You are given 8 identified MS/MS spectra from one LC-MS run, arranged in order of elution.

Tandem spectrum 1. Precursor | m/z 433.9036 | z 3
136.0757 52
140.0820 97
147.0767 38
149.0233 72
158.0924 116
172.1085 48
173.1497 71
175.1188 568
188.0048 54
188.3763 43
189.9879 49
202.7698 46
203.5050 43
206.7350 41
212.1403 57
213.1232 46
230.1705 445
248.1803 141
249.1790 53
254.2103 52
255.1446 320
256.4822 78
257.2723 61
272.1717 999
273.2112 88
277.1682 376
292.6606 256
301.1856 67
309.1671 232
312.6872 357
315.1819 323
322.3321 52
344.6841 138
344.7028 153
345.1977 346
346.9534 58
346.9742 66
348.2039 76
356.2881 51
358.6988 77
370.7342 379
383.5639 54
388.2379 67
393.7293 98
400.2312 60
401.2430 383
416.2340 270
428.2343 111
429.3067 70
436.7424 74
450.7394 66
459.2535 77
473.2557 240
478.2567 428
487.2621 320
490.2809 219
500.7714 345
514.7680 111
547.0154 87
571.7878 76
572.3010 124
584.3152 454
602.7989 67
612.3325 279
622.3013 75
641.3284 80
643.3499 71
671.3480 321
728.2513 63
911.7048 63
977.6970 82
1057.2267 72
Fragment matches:
mz,ion
175.1188,y1
272.1717,y2
400.2312,y3
487.2621,y4
584.3152,y5
292.6606,y5^2
671.3480,y6
478.2567,y9^2
345.1977,b1
416.2340,b2
473.2557,b3
315.1819,b4^2
358.6988,b5^2
450.7394,b7^2
514.7680,b8^2
158.0924,y1-NH3
255.1446,y2-NH3
612.3325,b4-NH3
388.2379,a2
230.1705,tag ion
Potential peptides: {"(tmt)-DAGRSPSQPR": "confident, 99%"}
Backbone bonds with an ion: 9 of 9 | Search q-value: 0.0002 | Taxon: Homo sapiens

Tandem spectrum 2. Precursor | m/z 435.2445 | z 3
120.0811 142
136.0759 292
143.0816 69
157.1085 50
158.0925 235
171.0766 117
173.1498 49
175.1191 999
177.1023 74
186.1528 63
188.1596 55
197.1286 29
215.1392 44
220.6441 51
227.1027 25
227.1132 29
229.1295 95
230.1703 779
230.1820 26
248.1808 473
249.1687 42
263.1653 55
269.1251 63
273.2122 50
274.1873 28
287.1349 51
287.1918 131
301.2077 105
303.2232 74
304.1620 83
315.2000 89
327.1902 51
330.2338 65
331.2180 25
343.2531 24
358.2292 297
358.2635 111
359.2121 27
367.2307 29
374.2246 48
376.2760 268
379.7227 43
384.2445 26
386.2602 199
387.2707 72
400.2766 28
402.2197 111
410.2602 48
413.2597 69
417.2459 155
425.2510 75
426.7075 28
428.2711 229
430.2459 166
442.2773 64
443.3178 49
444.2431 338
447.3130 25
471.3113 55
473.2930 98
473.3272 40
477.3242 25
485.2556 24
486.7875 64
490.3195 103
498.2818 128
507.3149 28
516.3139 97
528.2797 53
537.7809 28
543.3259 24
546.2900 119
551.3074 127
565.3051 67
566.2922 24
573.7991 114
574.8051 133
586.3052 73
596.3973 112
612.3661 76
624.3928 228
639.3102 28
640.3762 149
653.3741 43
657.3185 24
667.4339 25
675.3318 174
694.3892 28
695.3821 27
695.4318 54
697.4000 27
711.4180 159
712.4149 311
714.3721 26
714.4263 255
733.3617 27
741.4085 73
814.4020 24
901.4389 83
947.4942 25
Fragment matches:
mz,ion
175.1191,y1
304.1620,y2
417.2459,y3
546.2900,y4
675.3318,y5
287.1918,b1
386.2602,b2
473.2930,b3
315.2000,b4^2
379.7227,b5^2
444.2431,b6^2
565.3051,b8^2
157.1085,y1-H2O
158.0925,y1-NH3
287.1349,y2-NH3
528.2797,y4-H2O
657.3185,y5-H2O
814.4020,y6-NH3
901.4389,y7-NH3
612.3661,b4-NH3
741.4085,b5-NH3
358.2635,a2
230.1703,tag ion
Potential peptides: {"(tmt)-GVSREEIER": "confident, 99%"}
Backbone bonds with an ion: 8 of 8 | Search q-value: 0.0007

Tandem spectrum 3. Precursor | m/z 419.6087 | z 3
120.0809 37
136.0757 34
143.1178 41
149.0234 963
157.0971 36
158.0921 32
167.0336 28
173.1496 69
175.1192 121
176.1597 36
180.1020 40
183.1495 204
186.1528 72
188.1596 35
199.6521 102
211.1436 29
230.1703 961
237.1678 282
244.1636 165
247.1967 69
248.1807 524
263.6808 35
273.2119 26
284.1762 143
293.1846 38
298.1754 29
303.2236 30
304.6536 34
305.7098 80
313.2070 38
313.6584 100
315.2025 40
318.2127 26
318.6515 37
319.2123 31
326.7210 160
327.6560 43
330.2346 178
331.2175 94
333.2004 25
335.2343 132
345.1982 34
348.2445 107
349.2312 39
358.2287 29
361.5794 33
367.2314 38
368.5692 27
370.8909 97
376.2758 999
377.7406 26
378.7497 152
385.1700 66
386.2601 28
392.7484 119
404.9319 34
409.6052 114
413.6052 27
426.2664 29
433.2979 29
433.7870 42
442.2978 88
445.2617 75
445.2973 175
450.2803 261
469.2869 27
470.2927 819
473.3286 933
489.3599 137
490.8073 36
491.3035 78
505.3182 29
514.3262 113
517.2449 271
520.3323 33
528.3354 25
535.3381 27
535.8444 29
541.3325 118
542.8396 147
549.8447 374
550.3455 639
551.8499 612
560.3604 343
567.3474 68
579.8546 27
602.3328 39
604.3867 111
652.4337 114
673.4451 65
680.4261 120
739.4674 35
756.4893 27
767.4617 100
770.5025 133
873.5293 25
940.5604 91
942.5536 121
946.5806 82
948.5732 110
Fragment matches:
mz,ion
376.2758,y1
473.3286,y2
237.1678,y2^2
560.3604,y3
673.4451,y4
770.5025,y5
331.2175,b1
244.1636,b2^2
349.2312,b4^2
392.7484,b5^2
470.2927,b2-NH3
567.3474,b3-NH3
284.1762,b3-NH3^2
680.4261,b4-NH3
767.4617,b5-NH3
303.2236,a1
413.6052,precursor-H2O^3
298.1754,int. PIS
230.1703,tag ion
Potential peptides: {"(tmt)-TRPISPK(tmt)": "confident, 99%"}
Backbone bonds with an ion: 6 of 6 | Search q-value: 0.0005

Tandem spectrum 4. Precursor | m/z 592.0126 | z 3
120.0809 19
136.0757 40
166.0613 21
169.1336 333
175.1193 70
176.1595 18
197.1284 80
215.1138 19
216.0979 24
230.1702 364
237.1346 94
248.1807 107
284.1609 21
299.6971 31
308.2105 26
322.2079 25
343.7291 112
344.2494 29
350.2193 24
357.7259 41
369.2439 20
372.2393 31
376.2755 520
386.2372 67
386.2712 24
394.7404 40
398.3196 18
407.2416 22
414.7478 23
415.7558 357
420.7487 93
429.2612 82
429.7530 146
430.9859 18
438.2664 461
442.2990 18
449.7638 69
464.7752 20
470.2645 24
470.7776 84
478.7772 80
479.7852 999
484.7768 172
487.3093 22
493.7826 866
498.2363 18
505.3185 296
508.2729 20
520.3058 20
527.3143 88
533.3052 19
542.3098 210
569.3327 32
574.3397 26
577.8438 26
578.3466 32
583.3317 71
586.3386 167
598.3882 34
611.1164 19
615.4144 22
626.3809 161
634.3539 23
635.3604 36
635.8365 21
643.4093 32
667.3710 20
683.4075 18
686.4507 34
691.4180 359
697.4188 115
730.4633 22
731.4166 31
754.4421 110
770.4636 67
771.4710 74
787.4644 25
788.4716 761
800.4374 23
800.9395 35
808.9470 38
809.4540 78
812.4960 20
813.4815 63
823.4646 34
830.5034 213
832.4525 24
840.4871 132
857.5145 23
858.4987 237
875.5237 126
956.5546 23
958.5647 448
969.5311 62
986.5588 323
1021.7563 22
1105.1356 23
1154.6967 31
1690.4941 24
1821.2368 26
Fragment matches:
mz,ion
376.2755,y1
505.3185,y2
691.4180,y4
788.4716,y5
394.7404,y5^2
386.2712,b1
643.4093,b4
322.2079,b4^2
357.7259,b5^2
771.4710,b6
386.2372,b6^2
858.4987,b7
429.7530,b7^2
986.5588,b8
493.7826,b8^2
542.3098,b9^2
635.3604,b11^2
487.3093,y2-H2O
574.3397,y3-H2O
770.4636,y5-H2O
449.7638,y6-H2O^2
527.3143,b3-NH3
626.3809,b4-NH3
697.4188,b5-NH3
754.4421,b6-NH3
840.4871,b7-H2O
420.7487,b7-H2O^2
969.5311,b8-NH3
484.7768,b8-H2O^2
533.3052,b9-H2O^2
583.3317,b10-NH3^2
615.4144,a4
830.5034,a7
958.5647,a8
586.3386,precursor-NH3^3
169.1336,int. PV-CO
197.1284,int. PV
216.0979,int. SQ
284.1609,int. PVS
230.1702,tag ion
Potential peptides: {"(tmt)-RTGVAGSQPVSEK(tmt)": "confident, 99%"}
Backbone bonds with an ion: 9 of 12 | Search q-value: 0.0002 | Taxon: Homo sapiens

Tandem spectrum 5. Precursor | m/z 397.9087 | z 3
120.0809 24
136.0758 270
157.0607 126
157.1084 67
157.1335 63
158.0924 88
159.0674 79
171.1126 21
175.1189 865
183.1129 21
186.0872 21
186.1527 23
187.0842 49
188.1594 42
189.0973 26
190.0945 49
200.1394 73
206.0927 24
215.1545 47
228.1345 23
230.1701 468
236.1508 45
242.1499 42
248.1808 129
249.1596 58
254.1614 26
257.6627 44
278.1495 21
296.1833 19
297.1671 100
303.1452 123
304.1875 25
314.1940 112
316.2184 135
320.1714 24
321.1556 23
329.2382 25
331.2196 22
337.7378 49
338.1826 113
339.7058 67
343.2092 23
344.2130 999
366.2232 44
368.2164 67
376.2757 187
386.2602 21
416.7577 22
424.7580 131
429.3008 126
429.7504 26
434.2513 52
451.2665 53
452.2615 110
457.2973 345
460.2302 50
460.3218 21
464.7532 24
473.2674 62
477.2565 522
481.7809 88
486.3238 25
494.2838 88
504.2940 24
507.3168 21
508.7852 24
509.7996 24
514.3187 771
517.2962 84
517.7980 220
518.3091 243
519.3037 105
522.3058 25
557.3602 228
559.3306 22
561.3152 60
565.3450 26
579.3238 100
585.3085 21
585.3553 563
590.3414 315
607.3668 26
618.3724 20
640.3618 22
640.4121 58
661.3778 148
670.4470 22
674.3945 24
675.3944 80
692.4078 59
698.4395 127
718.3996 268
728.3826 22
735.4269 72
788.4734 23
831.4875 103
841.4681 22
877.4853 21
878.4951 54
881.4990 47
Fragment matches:
mz,ion
175.1189,y1
331.2196,y2
494.2838,y3
607.3668,y4
304.1875,y4^2
339.7058,y5^2
735.4269,y6
368.2164,y6^2
424.7580,y7^2
344.2130,b1
457.2973,b2
514.3187,b3
585.3553,b4
698.4395,b5
157.1084,y1-H2O
158.0924,y1-NH3
314.1940,y2-NH3
477.2565,y3-NH3
590.3414,y4-NH3
661.3778,y5-NH3
718.3996,y6-NH3
831.4875,y7-NH3
316.2184,a1
429.3008,a2
486.3238,a3
557.3602,a4
670.4470,a5
171.1126,int. LG
242.1499,int. LGA
320.1714,int. YR
504.2940,int. ALYR
136.0758,immonium Y
230.1701,tag ion
Potential peptides: {"(tmt)-NLGALYRR": "confident, 99%"}
Backbone bonds with an ion: 7 of 7 | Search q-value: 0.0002

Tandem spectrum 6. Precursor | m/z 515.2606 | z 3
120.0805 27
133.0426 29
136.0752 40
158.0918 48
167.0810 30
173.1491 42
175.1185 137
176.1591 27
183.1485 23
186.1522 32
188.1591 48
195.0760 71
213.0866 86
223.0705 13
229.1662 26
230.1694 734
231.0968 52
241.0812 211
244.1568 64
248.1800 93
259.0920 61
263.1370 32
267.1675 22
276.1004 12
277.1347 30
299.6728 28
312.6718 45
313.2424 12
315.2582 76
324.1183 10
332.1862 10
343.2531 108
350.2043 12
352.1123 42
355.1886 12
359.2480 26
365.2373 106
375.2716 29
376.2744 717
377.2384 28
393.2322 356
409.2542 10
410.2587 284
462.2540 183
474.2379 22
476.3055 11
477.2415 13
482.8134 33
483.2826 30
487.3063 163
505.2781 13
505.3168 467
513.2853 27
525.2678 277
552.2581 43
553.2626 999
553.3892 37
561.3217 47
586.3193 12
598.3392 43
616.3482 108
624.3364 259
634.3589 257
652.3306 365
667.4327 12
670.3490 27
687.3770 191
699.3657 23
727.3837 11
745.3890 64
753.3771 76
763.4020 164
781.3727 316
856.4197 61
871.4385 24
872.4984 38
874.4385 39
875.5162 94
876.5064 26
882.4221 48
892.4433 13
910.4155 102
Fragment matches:
mz,ion
376.2744,y1
505.3168,y2
634.3589,y3
763.4020,y4
892.4433,y5
393.2322,b1
553.2626,b2
652.3306,b3
781.3727,b4
910.4155,b5
359.2480,y1-NH3
487.3063,y2-H2O
244.1568,y2-H2O^2
616.3482,y3-H2O
745.3890,y4-H2O
874.4385,y5-H2O
365.2373,a1
525.2678,a2
624.3364,a3
753.3771,a4
882.4221,a5
231.0968,int. EE-CO
241.0812,int. EE-H2O
259.0920,int. EE
133.0426,immonium C(cam)
136.0752,immonium Y
230.1694,tag ion
Potential peptides: {"(tmt)-YC(cam)VEEEEK(tmt)": "confident, 99%"}
Backbone bonds with an ion: 7 of 7 | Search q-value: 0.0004 | Taxon: Homo sapiens
Probable co-eluting peptide: (tmt)-LPINSTR, charge 2, m/z 515.32; its peaks: y1 175.1185, y4 477.2415, b3 553.3892, b4 667.4327, y6 687.3770

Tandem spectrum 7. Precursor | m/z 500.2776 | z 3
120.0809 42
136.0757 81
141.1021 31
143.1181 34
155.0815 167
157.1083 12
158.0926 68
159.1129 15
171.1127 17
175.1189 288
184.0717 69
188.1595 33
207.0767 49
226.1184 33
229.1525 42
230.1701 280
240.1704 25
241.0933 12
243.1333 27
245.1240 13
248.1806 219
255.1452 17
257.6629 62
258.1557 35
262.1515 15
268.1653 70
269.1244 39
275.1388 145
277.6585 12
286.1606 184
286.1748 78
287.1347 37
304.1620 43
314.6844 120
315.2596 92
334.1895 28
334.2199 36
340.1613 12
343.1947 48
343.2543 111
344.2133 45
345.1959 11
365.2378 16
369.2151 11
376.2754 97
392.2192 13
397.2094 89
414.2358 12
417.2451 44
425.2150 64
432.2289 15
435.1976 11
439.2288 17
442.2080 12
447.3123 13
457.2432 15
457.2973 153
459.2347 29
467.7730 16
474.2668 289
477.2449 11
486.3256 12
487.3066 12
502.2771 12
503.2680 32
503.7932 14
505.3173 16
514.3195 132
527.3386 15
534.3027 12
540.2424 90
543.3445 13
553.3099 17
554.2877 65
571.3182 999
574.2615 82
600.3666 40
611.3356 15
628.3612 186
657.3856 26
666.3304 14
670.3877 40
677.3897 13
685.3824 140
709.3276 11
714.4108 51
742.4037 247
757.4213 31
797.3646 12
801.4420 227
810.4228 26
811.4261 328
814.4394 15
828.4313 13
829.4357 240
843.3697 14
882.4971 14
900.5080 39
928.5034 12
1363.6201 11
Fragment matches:
mz,ion
376.2754,y1
505.3173,y2
343.2543,b1
457.2973,b2
514.3195,b3
487.3066,y2-H2O
315.2596,a1
486.3256,a3
136.0757,immonium Y
230.1701,tag ion
Potential peptides: {"(tmt)-LNGWYMEK(tmt)": "probable, 90%"}
Backbone bonds with an ion: 5 of 7 | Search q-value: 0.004 | Taxon: Homo sapiens

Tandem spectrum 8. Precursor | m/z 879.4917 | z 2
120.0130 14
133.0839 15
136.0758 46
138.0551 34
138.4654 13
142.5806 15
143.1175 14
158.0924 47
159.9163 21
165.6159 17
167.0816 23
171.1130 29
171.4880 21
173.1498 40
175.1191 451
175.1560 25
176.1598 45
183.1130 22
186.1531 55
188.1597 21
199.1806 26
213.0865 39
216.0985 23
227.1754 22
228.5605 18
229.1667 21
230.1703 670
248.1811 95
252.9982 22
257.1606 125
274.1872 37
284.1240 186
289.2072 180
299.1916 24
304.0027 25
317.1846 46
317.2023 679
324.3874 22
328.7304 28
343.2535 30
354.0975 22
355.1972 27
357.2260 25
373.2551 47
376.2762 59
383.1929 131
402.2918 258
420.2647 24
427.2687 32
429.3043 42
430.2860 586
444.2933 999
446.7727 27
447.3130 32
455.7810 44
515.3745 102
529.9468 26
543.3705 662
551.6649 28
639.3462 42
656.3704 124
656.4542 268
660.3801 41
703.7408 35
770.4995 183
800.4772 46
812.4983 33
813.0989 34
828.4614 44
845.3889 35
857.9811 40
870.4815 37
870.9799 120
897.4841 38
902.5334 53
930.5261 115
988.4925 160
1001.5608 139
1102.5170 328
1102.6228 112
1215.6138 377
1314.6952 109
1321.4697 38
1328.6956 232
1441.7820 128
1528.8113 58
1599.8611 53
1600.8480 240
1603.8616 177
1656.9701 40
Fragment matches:
mz,ion
175.1191,y1
274.1872,y2
373.2551,y3
444.2933,y4
656.3704,y6
828.4614,y8
988.4925,y9
1215.6138,y11
1328.6956,y12
1441.7820,y13
317.2023,b1
430.2860,b2
543.3705,b3
656.4542,b4
770.4995,b5
930.5261,b6
1001.5608,b7
1102.6228,b8
1314.6952,b10
158.0924,y1-NH3
257.1606,y2-NH3
427.2687,y4-NH3
639.3462,y6-NH3
289.2072,a1
402.2918,a2
515.3745,a3
902.5334,a6
870.4815,precursor-H2O^2
870.9799,precursor-NH3^2
143.1175,int. AV-CO
171.1130,int. AV
199.1806,int. IL-CO
213.0865,int. PD
227.1754,int. IL
284.1240,int. PDA
383.1929,int. PDAV
230.1703,tag ion
Potential peptides: {"(tmt)-SILLNC(cam)ATPDAVVR": "confident, 99%"}
Backbone bonds with an ion: 12 of 13 | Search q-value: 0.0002 | Taxon: Homo sapiens

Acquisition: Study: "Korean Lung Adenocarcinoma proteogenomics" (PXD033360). Species sampled: Homo sapiens. Sample details: material: lung tissue; clinical group: never-smoker lung adenocarcinoma without EGFR or ALK alteration; extract: tryptic peptides, high-pH reversed-phase fraction, global proteome; fraction: 13. Protein digestion was performed with trypsin. Instrument used: Q Exactive. Fragmentation used: HCD.